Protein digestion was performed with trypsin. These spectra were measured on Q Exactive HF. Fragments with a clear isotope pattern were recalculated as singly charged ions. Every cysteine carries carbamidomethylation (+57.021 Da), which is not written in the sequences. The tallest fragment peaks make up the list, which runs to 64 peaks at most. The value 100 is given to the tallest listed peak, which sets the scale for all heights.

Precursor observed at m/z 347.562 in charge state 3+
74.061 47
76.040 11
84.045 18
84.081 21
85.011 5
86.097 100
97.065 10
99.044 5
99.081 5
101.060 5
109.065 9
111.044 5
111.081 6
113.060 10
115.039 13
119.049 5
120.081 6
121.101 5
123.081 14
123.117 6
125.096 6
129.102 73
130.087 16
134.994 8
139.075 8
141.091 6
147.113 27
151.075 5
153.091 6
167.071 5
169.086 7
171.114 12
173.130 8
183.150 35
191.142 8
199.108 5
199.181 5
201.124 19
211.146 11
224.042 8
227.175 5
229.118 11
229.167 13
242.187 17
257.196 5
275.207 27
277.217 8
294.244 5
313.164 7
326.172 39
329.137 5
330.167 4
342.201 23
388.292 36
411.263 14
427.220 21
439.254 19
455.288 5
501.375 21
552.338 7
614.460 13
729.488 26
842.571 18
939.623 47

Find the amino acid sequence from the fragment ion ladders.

A precursor at m/z 347.562 with charge 3+ means a neutral mass of 1039.664 Da.

From the C-terminus, the y series, with water plus one proton (19.018) as its origin:
y1 147.113: +128.095 = K
y2 275.207: +128.094 = K
y3 388.292: +113.085 = L/I
y4 501.375: +113.083 = L/I
y5 614.460: +113.085 = L/I
y6 729.488: +115.028 = D
y7 842.571: +113.083 = L/I
y8 939.623: +97.052 = P
What remains between the final y ion and the whole peptide (MH+)? 101.05 = T

For the b series, read from the N-terminus and start from a proton (1.007):
b2 199.108: +198.101 = a gap that fits P + T (order open)
b4 427.220: +228.112 = a gap that fits D + L/I, or E + V, or M + P (order open)

Record: peptide TPLDILLKK, matched; mass 1039.664 Da, calculated. These steps cannot tell L from I.

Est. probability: 0.99
Fragment ions: 74.061 (y1++); 84.081 (Imm-K-NH3); 86.097 (Imm-L/I); 129.102 (y1-H2O+); 130.087 (y1-NH3+); 147.113 (y1+); 171.114 (a2+); 183.150 (internal PL-CO); 199.108 (b2+); 199.181 (internal IL-CO); 201.124 (internal LD-CO); 211.146 (internal PL); 227.175 (internal IL); 229.118 (internal LD); 242.187 (internal LK); 257.196 (y2-H2O+); 275.207 (y2+); 326.172 (internal PLD); 342.201 (internal LDI); 388.292 (y3+); 427.220 (b4+); 439.254 (internal PLDI); 455.288 (internal LDIL); 501.375 (y4+); 552.338 (internal PLDIL); 614.460 (y5+); 729.488 (y6+); 842.571 (y7+); 939.623 (y8+)